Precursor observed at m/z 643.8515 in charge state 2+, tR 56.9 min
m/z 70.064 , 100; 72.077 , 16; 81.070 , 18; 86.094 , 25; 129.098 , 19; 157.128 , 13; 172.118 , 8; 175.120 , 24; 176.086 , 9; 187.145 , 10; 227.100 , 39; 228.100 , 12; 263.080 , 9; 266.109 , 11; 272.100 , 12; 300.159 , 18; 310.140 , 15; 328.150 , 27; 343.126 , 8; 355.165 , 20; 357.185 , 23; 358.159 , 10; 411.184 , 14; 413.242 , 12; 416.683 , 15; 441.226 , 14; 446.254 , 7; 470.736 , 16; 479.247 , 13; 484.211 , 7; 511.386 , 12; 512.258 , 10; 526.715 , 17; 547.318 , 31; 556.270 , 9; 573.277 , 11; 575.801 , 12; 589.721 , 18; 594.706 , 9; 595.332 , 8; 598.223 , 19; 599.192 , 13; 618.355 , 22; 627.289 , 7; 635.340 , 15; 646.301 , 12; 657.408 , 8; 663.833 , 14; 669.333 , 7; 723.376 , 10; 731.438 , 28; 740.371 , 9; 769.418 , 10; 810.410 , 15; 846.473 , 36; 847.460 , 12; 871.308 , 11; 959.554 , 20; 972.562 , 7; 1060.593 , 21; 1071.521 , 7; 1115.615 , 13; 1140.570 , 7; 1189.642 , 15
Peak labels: imm(P) at 70.064, imm(L/I) at 86.094, y1 at 175.120, b2 at 227.100, a3 at 300.159, b3-H2O at 310.140, b3 at 328.150, b4 at 441.226, y5 at 547.318, b5 at 556.270, y11^2 at 595.332, y6 at 618.355, p-NH3^2 at 635.340, b6 at 669.333, y7 at 731.438, b7 at 740.371, y8 at 846.473, y9 at 959.554, y10 at 1060.593, y11 at 1189.642
Proposed sequence: PETLDIASTIAR, 99%
Modified residues: none
Chemical formula: C55H95N15O20
Matched intensity: 47%
Backbone bonds with an ion: 8 of 11
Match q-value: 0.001
Termini: one end was not made by the enzyme
Order not shown by the fragments: S8-A11

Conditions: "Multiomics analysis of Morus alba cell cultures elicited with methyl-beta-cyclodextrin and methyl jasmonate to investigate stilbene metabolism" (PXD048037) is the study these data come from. The analysed material came from Morus alba. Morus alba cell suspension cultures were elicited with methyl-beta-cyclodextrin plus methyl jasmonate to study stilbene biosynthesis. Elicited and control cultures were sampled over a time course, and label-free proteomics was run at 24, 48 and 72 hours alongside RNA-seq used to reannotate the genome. The sample: material: suspension culture cells; extract: total protein, phenol extraction, tryptic digest; time: 24 h. Protease used: trypsin. Instrument: 6550 iFunnel Q-TOF LC/MS (fragmentation by CID).